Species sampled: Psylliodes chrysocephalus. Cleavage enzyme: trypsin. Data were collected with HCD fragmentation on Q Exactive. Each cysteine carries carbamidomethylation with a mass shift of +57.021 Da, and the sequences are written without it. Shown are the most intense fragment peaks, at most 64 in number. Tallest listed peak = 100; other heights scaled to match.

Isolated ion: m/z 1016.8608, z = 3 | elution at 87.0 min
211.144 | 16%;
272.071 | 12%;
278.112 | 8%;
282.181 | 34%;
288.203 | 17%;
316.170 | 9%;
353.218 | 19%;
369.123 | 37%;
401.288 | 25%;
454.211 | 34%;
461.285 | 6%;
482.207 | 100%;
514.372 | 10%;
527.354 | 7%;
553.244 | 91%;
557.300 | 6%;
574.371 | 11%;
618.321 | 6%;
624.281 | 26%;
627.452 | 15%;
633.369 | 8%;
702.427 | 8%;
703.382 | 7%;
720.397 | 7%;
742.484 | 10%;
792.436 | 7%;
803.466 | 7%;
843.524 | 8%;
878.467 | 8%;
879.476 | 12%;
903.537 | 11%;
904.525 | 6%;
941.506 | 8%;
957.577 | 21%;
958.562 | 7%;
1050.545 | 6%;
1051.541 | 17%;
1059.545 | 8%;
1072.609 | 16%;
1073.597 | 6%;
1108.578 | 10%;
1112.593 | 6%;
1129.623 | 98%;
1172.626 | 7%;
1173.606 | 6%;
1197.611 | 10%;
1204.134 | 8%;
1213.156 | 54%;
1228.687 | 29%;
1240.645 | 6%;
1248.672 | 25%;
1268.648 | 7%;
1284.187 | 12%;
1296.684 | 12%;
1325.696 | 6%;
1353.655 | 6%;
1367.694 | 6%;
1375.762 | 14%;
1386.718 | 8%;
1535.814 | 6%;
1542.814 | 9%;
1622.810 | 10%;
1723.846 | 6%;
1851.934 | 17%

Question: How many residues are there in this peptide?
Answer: The peptide is 28 residues long.

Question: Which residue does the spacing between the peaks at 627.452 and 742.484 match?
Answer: gap=115.032; residue=aspartate (D); residue mass=115.027

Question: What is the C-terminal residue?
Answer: The residue is arginine (R).

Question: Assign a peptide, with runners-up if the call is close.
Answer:
1. (-17.03)-QCPLAAPIIHLGATSCFVGDNTDLIILR, high

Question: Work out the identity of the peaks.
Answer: 482.207 b4; 1129.623 y10; 553.244 b5; 1213.156 y22^2+; 369.123 b3; 454.211 a4; 282.181 PLA internal; 1228.687 y11; 624.281 b6; 401.288 y3; 1248.672 y23^2+; 957.577 y8; 353.218 PLAA internal; 1851.934 y17; 288.203 y2; 1051.541 y19^2+; 211.144 PL internal; 1072.609 y9; 627.452 y5; 1375.762 y12; 272.071 b2; 1284.187 y24^2+; 574.371 PIIHL internal; 742.484 y6; 514.372 y4; 1622.810 y14; 1204.134 y22-H2O^2+; 843.524 y7; 1325.696 b13; 461.285 PIIH internal; 1112.593 y10-NH3

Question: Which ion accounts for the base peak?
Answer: mz=482.207; ion=b4; description=the first 4 residues (QCPL), charge 1+

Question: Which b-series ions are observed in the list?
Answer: b2, b3, b4, b5, b6 and b13.

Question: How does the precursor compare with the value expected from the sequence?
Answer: Calculation gives m/z 1016.8597, hence an error of +1.1 ppm.

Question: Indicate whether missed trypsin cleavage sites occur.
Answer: There are none.